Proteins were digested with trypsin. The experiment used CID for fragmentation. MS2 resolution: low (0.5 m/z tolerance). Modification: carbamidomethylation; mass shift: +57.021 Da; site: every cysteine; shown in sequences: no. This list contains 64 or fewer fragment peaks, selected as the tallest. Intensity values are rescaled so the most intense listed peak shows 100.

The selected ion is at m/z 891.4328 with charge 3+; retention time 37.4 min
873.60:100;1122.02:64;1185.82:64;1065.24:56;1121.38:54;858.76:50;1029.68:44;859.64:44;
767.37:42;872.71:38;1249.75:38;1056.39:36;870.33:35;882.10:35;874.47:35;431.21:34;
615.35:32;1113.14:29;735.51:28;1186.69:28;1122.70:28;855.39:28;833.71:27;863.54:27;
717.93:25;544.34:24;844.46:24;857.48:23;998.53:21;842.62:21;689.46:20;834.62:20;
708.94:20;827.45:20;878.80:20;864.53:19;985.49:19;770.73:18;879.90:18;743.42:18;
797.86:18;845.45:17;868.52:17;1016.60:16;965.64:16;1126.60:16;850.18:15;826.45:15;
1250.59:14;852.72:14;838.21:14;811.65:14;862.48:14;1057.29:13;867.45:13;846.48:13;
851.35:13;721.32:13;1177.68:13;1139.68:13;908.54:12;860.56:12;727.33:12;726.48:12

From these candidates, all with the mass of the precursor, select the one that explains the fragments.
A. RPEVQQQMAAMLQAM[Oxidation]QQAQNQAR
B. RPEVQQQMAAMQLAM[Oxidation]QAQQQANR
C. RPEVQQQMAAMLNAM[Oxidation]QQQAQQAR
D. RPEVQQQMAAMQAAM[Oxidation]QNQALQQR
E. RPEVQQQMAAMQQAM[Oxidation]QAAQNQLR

Answer: D, RPEVQQQMAAMQAAM[Oxidation]QNQALQQR. Series b and y, matched ions: 4 for A, 4 for B, 5 for C, 19 for D and 5 for E.

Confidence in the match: 95%
Labelled peaks:
  431.21 y3
  544.34 y4
  615.35 y5
  721.32 b6-NH3
  726.48 b13-H2O^2 or y6-NH3
  735.51 b13^2
  743.42 y6
  767.37 y13^2
  770.73 b14^2
  844.46 b15^2
  857.48 y7
  908.54 b16^2
  965.64 b17^2
  985.49 y8
  1029.68 b18^2
  1065.24 b19^2
  1122.02 b20^2
  1139.68 b10
  1185.82 b21^2
  1249.75 b22^2